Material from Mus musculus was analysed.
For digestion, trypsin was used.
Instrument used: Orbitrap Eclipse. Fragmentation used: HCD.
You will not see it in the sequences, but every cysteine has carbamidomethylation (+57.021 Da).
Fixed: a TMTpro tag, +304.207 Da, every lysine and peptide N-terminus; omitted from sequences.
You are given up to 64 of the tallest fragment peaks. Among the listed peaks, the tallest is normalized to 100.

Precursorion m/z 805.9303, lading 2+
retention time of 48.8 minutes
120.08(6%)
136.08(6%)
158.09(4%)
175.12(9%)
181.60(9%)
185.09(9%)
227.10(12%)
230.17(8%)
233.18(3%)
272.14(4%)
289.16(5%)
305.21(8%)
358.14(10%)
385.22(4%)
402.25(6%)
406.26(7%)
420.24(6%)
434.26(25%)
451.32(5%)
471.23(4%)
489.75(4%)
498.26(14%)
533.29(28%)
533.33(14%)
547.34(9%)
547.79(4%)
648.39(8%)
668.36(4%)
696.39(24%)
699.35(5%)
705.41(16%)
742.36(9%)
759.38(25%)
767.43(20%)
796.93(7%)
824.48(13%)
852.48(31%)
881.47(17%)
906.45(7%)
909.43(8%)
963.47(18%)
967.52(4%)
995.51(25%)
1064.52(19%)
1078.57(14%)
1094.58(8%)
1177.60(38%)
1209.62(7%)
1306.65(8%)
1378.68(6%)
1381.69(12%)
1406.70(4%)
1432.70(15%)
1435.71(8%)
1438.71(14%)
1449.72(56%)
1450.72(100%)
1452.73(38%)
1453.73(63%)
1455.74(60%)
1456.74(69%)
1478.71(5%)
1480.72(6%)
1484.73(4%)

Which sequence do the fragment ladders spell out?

Precursor record: m/z 805.9303 | charge 2+ | neutral mass 1609.846 Da.

In the y series, reading runs from the C-terminus and begins at water plus a proton (19.018):
y1 175.12: +156.10 = R
y(n) 289.16: +114.04 = perhaps N, or G + G
y(n) 402.25: +113.09 = L/I
y(n) 533.29: +131.04 = M
y(n) 759.38: +226.09 = a gap that may be E + P (this step gives no order)
y(n) 906.45: +147.07 = F
y(n) 963.47: +57.02 = G
y(n) 1064.52: +101.05 = T
y(n) 1177.60: +113.08 = L/I
Last y ion to MH+: 433.25 = E with the terminal +304.21

For the b series, read from the N-terminus and start from a proton (1.007):
b1 434.26: +433.25 = E with the terminal +304.21
b2 547.34: +113.08 = L/I
b3 648.39: +101.05 = T
b4 705.41: +57.02 = G
b5 852.48: +147.07 = F
b7 1078.57: +226.09 = a gap that may be E + P (this step gives no order)
b8 1209.62: +131.05 = M

Result: ELTGF{226.09}ML{114.04}R, incomplete where a mass is shown. I and L are not distinguished.

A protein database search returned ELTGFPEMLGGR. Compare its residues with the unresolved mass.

PE weighs 226.095, for the gap of 226.09.
GG weighs 114.043, for the gap of 114.04.
The whole peptide comes to 1609.846 Da, against 1609.846 measured.

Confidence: firm
Assignments:
immonium F	120.08
y(1)-NH3	158.09
y(1)	175.12
y(3)-NH3	272.14
y(3)	289.16
tag ion	305.21
PEM internal	358.14
y(4)-NH3	385.22
y(4)	402.25
a(1)	406.26
b(1)	434.26
PEML internal	471.23
y(5)	533.29
b(2)	547.34
b(3)	648.39
b(4)	705.41
y(7)-NH3	742.36
y(7)	759.38
p-H2O(2+)	796.93
a(5)	824.48
b(5)	852.48
y(8)	906.45
y(9)	963.47
y(10)	1064.52
b(7)	1078.57
y(11)	1177.60
b(8)	1209.62